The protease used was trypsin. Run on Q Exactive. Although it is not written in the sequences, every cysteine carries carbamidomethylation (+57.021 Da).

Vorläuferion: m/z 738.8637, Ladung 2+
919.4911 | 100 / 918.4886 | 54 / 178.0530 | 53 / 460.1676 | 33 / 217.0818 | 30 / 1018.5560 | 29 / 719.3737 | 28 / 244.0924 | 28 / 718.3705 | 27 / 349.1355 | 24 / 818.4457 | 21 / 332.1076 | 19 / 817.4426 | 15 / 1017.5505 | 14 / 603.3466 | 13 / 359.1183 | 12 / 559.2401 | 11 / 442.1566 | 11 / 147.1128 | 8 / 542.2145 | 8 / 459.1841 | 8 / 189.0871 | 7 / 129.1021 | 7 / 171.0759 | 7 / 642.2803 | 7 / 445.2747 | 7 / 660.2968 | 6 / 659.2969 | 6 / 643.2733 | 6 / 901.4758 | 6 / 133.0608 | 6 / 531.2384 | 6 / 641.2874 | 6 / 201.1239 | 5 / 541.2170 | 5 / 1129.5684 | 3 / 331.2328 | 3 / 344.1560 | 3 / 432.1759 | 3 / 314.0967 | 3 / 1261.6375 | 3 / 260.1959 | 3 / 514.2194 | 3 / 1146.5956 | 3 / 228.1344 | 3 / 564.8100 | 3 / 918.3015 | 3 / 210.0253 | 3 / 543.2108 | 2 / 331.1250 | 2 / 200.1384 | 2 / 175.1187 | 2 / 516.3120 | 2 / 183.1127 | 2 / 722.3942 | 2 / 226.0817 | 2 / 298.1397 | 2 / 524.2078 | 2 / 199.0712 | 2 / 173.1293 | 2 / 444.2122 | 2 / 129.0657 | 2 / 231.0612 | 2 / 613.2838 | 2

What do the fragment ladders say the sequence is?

Precursor neutral mass is 1475.713 Da (m/z 738.8637, charge state 2+).

y ladder, starting at 19.018 for water plus a proton, read from the C-terminus:
y1 147.1128: +128.0950 = K
y2 260.1959: +113.0831 = L/I
y3 331.2328: +71.0369 = A
y4 445.2747: +114.0419 = N
y5 516.3120: +71.0373 = A
y6 603.3466: +87.0346 = S
y7 718.3705: +115.0239 = D
y8 817.4426: +99.0721 = V
y9 918.4886: +101.0460 = T
y10 1017.5505: +99.0619 = V
Subtracting the last y ion from MH+: 459.17 = a gap, not read here

From a start of one proton (1.007), the b ions read from the N-terminal end:
b2 217.0818: +216.0745 = tentatively D + T, or E + S, order unknown
b3 332.1076: +115.0258 = D
b4 460.1676: +128.0600 = Q
b5 559.2401: +99.0725 = V

The steps fix (216.0745 Da)DQVTVDSANALK, where a mass stands for residues that they leave open. Each L may be isoleucine.

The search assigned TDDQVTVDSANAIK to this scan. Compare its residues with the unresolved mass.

TD accounts for the 216.0745 gap (calc. 216.075).
Calculated mass 1475.710 Da; observed 1475.713 Da.

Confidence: 0.99
Peak assignments: 129.1021 y1-H2O+; 147.1128 y1+; 173.1293 internal VT-CO; 183.1127 internal VT-H2O; 189.0871 a2+; 199.0712 b2-H2O+; 200.1384 internal QV-CO; 201.1239 internal VT; 217.0818 b2+; 228.1344 internal QV; 231.0612 internal DD; 244.0924 internal DQ; 260.1959 y2+; 314.0967 b3-H2O+; 331.2328 y3+; 332.1076 b3+; 344.1560 internal SANA; 359.1183 internal DDQ; 442.1566 b4-H2O+; 445.2747 y4+; 460.1676 b4+; 516.3120 y5+; 531.2384 a5+; 541.2170 b5-H2O+; 542.2145 b5-NH3+; 559.2401 b5+; 603.3466 y6+; 642.2803 b6-H2O+; 718.3705 y7+; 817.4426 y8+; 918.4886 y9+; 1017.5505 y10+